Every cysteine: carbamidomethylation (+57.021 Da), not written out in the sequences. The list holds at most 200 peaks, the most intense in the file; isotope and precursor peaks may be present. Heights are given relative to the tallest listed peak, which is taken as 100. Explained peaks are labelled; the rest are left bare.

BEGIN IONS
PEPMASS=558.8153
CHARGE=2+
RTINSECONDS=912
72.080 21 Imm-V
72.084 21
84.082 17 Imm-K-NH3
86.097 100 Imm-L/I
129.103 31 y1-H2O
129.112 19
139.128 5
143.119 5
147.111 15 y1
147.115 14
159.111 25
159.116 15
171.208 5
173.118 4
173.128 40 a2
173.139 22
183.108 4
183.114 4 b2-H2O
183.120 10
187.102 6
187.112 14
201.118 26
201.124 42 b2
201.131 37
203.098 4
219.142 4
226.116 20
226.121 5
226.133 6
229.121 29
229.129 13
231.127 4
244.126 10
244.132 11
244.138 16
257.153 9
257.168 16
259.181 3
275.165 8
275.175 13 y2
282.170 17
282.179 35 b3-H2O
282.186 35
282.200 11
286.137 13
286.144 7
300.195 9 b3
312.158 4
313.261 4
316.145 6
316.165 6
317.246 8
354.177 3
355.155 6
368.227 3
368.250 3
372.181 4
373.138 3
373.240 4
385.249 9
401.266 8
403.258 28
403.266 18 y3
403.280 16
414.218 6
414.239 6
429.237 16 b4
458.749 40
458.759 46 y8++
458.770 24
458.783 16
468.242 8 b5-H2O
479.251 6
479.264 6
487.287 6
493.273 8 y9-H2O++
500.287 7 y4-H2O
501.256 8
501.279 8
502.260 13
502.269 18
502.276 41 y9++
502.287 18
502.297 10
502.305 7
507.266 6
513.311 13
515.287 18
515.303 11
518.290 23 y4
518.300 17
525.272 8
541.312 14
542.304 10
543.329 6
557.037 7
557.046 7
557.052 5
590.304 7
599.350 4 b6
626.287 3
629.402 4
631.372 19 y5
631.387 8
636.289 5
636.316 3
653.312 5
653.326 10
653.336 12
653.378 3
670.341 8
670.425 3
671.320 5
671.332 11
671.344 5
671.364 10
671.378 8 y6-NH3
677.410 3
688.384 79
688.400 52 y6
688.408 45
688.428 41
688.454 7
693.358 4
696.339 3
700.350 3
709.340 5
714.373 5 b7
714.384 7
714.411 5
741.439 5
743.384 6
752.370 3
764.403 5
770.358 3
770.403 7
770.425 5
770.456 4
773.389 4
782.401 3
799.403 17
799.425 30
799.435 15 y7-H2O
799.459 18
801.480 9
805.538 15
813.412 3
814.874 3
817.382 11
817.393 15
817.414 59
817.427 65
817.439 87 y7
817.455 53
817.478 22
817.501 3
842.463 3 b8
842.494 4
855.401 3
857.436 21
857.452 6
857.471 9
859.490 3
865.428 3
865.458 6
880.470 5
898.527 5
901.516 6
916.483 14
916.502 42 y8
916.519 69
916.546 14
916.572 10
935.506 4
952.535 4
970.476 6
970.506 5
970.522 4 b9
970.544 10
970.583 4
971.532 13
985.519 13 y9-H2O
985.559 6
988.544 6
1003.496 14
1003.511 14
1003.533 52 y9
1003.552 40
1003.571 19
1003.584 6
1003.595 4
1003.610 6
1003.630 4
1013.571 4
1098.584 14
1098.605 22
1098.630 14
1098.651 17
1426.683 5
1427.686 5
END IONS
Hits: {"LSVEGIDKQK": "firm"}
Modifications: none | Calculated mass: 1115.6186 Da | Intensity explained: 28% | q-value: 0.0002 | Species: Streptomyces globisporus | Precursor neutral mass: 1115.616 Da

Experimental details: This sample is of Streptomyces globisporus origin. Experimental condition: material: mycelium; setting: rhizosphere isolate of wild medicinal plants; medium: ISP-4 broth; time: 3 days growth; extract: intracellular proteins, tryptic digest. The protease here was trypsin. Measurements were performed with TripleTOF 5600 as the instrument.